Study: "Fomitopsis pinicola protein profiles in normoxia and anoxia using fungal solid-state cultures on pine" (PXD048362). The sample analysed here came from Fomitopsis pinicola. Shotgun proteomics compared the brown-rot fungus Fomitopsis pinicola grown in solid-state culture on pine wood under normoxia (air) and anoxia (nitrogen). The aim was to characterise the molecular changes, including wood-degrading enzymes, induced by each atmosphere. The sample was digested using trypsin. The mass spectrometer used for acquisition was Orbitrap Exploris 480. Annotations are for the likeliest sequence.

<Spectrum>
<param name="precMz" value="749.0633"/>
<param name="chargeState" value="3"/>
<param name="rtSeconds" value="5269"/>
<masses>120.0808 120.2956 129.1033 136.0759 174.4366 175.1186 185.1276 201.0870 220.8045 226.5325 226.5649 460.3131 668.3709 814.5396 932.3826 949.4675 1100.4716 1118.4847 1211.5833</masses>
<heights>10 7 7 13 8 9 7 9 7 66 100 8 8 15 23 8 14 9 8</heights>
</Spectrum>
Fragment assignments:
- y4, 460.3131
- y8, 814.5396
- b7, 932.3826
- b9 +VS, 1118.4847
- y1-H2O, 129.1033
- b9-H2O, 1100.4716
Match: IRC(cam)EEEDVSLAEGALIVLTK
Probability: 0.60
Other contenders: something unlisted, probability 0.40
Precursor neutral mass: 2244.168 Da